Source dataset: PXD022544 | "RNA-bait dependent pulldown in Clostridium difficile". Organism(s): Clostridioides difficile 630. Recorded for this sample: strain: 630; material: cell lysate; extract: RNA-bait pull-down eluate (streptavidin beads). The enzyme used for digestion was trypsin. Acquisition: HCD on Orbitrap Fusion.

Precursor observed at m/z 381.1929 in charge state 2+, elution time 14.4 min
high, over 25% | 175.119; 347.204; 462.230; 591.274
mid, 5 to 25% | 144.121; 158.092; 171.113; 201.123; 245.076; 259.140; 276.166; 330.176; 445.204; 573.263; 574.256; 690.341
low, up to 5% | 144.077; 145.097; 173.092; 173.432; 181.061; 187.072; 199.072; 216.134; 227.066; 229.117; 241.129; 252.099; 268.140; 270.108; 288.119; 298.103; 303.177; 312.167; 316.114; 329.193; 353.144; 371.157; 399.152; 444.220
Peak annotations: int AT-CO (145.10), y1-NH3 (158.09), b2 (171.11), int AT (173.09), y1 (175.12), int DA (187.07), int VE-CO (201.12), int ED-H2O (227.07), int VE (229.12), int ED (245.08), y2-NH3 (259.14), int DAT-H2O (270.11), y2 (276.17), int DAT (288.12), int EDA-H2O (298.10), int EDA (316.11), y3-H2O (329.19), y3-NH3 (330.18), y3 (347.20), y4-H2O (444.22), y4-NH3 (445.20), y4 (462.23), y5-H2O (573.26), y5 (591.27), y6 (690.34)
Likeliest peptide: AVEDATR
ID confidence: 99%
Modifications: none
Chemical formula: C30H52N10O13
Theoretical neutral mass: 760.3715 Da
Precursor error: -0.4 ppm
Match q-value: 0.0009
From protein: Cell shape-determining protein MreB (mreB1, Q18CM0)
Residues: 116-122